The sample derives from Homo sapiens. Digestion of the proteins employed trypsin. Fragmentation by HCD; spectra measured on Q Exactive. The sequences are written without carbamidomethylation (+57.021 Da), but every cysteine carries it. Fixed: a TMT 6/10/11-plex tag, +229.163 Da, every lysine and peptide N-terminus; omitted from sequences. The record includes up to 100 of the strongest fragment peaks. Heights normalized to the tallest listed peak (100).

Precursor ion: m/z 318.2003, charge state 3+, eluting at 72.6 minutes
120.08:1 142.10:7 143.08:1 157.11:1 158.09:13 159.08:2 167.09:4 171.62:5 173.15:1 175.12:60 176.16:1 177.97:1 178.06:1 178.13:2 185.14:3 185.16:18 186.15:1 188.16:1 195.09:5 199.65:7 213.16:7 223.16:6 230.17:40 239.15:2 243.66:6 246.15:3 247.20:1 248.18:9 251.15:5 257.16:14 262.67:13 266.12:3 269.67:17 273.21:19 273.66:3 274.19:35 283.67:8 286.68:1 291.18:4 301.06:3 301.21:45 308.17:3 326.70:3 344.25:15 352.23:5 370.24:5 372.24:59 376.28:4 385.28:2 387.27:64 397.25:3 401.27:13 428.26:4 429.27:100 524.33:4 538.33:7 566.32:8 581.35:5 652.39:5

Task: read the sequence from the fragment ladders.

For the precursor at m/z 318.2003 in charge state 3+, the neutral mass is 951.579 Da.

y ions, from the C-terminus, starting at water plus a proton (19.018):
y1 175.12: +156.10 = R
y2 274.19: +99.07 = V
y3 387.27: +113.08 = L/I
y4 524.33: +137.06 = H
y5 581.35: +57.02 = G
y6 652.39: +71.04 = A
What is left from the last y ion to MH+: 300.20 = A with the terminal +229.16

b ions in order from the N-terminus, measured from a proton (1.007):
b1 301.21: +300.20 = A with the terminal +229.16
b2 372.24: +71.03 = A
b3 429.27: +57.03 = G
b4 566.32: +137.05 = H
Last b -> MH+ - H2O (whole peptide): 368.26 = an unread stretch

The peptide matched here is AAGHLVR; its mass is calculated as 951.582 Da. Note that the steps do not separate L from I.

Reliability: confident
Marked peaks: y1-H2O = 157.11; y1-NH3 = 158.09; internal GH-CO = 167.09; y1 = 175.12; internal LV-CO = 185.16; internal GH = 195.09; internal LV = 213.16; internal HL-CO = 223.16; cleaved tag = 230.17; internal HL = 251.15; y2-NH3 = 257.16; y4(2+) = 262.67; internal AGH = 266.12; a1 = 273.21; y2 = 274.19; b4(2+) = 283.67; y5(2+) = 291.18; b1 = 301.21; internal GHL = 308.17; y6(2+) = 326.70; a2 = 344.25; y3-NH3 = 370.24; b2 = 372.24; y3 = 387.27; a3 = 401.27; b3 = 429.27; y4 = 524.33; a4 = 538.33; b4 = 566.32; y5 = 581.35; y6 = 652.39